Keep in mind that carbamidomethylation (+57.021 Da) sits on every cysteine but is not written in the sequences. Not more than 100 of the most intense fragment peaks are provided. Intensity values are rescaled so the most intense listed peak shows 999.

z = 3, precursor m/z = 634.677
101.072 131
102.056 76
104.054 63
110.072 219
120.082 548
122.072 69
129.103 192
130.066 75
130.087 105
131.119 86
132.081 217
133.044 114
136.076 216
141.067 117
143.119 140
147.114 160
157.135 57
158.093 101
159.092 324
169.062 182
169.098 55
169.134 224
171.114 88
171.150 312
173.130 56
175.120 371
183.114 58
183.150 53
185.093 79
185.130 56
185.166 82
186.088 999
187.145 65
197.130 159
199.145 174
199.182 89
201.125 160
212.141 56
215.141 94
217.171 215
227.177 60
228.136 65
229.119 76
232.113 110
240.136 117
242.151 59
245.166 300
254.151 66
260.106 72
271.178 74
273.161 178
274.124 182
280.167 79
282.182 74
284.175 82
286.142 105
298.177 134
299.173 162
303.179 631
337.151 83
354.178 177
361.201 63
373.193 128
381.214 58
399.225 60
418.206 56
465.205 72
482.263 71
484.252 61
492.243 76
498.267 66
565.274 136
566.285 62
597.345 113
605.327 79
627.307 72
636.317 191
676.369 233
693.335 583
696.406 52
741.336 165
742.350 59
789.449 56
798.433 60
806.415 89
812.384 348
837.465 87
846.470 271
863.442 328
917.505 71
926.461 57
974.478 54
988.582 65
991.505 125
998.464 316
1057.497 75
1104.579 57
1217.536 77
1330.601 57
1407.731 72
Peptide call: ANIPVTTTLQGLGAFDQR - very strong
Mods: none
Molecular formula: C83H136N24O27
Calculated mass: 1901.0007 Da
Backbone bonds with an ion: 13 of 17
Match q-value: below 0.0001
Organism: Candida albicans
Precursor neutral mass: 1901.009 Da
Peak identities: 175.120 [y1], 303.179 [y2], 418.206 [y3], 565.274 [y4], 636.317 [y5], 693.335 [y6], 806.415 [y7], 863.442 [y8], 991.505 [y9], 1104.579 [y10], 1407.731 [y13], 186.088 [b2], 299.173 [b3], 798.433 [b8], 974.478 [y9-NH3], 169.062 [b2-NH3], 158.093 [a2], 271.178 [a3], 228.136 [GLG internal], 242.151 [LGA internal], 280.167 [PVT-H2O internal], 298.177 [PVT internal], 399.225 [PVTT internal], 101.072 [Q immonium], 120.082 [F immonium]
Probable co-eluting peptide: VVLCVLCMDDVIEAHK (3+, m/z 634.32): 147.114 [y1], 199.145 [b2], 284.175 [y2], 484.252 [y4], 696.406 [y6], 926.461 [y8], 1057.497 [y9], 1217.536 [y10]

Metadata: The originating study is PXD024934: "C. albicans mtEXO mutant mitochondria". Species: Candida albicans. Digestion enzyme: trypsin. Setup: LTQ Orbitrap Elite, HCD.